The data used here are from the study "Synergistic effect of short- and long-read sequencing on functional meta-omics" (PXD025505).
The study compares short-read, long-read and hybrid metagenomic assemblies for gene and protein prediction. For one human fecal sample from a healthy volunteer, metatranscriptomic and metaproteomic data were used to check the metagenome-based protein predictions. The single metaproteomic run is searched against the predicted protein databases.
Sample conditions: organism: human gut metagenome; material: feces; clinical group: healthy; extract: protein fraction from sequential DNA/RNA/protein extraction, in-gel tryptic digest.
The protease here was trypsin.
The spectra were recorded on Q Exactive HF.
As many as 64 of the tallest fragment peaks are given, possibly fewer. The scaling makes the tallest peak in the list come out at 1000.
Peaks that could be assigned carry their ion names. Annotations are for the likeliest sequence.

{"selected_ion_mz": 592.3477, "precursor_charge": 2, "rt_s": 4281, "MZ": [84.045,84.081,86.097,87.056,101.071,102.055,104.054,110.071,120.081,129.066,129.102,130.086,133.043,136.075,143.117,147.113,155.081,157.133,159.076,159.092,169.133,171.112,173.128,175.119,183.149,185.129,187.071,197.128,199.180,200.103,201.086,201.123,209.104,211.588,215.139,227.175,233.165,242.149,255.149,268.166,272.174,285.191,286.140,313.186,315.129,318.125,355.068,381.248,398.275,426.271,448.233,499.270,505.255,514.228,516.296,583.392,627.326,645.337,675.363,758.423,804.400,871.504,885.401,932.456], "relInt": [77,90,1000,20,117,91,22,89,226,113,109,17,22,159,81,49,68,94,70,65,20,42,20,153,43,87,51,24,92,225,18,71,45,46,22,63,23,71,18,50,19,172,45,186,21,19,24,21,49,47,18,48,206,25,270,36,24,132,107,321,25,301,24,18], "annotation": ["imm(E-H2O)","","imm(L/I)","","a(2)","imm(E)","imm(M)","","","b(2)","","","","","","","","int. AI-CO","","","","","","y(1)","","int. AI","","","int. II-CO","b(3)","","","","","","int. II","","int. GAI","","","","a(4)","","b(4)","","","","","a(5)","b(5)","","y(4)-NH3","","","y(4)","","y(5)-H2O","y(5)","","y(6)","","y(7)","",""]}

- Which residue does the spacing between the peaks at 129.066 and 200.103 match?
  A difference of 71.037 is observed; it matches alanine (A), residue mass 71.037.

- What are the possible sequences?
  AGAIILEPIMR (firm)
Likely co-fragmented peptide: DAQQAVDLGAEGIGLC[+57.0215]R (3+, m/z 591.62): b(2) 187.071, b(3) 315.129, y(3) 448.233, y(4) 505.255, b(5) 514.228, y(6) 675.363, y(7) 804.400, y(9) 932.456